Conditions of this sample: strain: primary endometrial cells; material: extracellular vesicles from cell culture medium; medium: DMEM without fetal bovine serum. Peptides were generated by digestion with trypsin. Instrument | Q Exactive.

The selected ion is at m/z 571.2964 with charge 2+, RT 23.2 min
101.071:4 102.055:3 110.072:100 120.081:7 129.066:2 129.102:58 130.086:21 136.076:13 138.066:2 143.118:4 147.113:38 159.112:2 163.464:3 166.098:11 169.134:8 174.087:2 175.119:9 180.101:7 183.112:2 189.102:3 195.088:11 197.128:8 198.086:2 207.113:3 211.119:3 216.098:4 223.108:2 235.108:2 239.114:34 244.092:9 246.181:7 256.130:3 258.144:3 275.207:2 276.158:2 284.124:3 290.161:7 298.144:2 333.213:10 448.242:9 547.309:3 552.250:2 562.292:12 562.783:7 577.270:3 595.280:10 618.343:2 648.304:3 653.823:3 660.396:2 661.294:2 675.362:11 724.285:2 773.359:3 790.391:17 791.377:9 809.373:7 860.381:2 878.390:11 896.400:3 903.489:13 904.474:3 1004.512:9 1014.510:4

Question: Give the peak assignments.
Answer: immonium Q 101.071, immonium H 110.072, y1-H2O 129.102, y1-NH3 130.086, y1 147.113, a2 211.119, internal N[+0.9840]Q-CO 216.098, b2 239.114, internal N[+0.9840]Q 244.092, y2 246.181, b5(2+) 298.144, y3 333.213, y4 448.242, y5 547.309, p-H2O(2+) 562.292, p-NH3(2+) 562.783, b5-H2O 577.270, b5 595.280, y6 675.362, y7-NH3 773.359, y7 790.391, b7-H2O 791.377, b7 809.373, b8-H2O 878.390, b8 896.400, y8 903.489, y9 1004.512

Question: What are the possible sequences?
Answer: HTLN[+0.9840]QVDSVK [fairly high]

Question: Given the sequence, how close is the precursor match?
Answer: +0.7 ppm, based on a calculated m/z of 571.2960.

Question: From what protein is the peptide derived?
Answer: Alpha-2-HS-glycoprotein (AHSG, P29700), residues 55 to 64 (not unique: other genes encoding it, 1).